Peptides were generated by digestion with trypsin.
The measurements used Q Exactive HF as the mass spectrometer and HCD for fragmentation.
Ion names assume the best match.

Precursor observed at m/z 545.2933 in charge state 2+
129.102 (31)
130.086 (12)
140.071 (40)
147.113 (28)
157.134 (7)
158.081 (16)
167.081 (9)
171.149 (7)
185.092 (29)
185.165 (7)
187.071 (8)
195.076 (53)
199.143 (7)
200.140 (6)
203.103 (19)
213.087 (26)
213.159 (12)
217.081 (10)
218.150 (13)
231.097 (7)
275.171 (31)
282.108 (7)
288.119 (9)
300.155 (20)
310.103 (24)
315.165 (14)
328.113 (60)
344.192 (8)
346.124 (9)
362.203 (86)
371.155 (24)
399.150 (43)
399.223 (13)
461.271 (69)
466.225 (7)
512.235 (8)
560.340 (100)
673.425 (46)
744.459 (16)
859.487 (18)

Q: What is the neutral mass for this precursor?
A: Result 1088.572 Da; calc: (m/z − 1.00728) × 2.

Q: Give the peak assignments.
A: y1-H2O = 129.102, y1-NH3 = 130.086, y1 = 147.113, int(VV-CO) = 171.149, int(IV-CO) = 185.165, int(DA) = 187.071, int(VV) = 199.143, y2-H2O = 200.140, a2 = 203.103, b2-H2O = 213.087, int(IV) = 213.159, int(TD) = 217.081, y2 = 218.150, b2 = 231.097, y3 = 275.171, int(TDA) = 288.119, int(DAI) = 300.155, int(VSGA) = 315.165, b3-H2O = 328.113, y4-H2O = 344.192, b3 = 346.124, y4 = 362.203, b4-H2O = 399.150, int(DAIV) = 399.223, y5 = 461.271, b5-H2O = 512.235, y6 = 560.340, y7 = 673.425, y8 = 744.459, y9 = 859.487

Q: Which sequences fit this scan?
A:
#1 ETDAIVVSGAK, almost certain, 99%

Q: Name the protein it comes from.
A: Inactive poly [ADP-ribose] polymerase RCD1 (RCD1, Q8RY59), residues 256 to 266 (not unique: other genes encoding it, 4).

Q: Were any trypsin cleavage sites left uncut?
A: None were missed.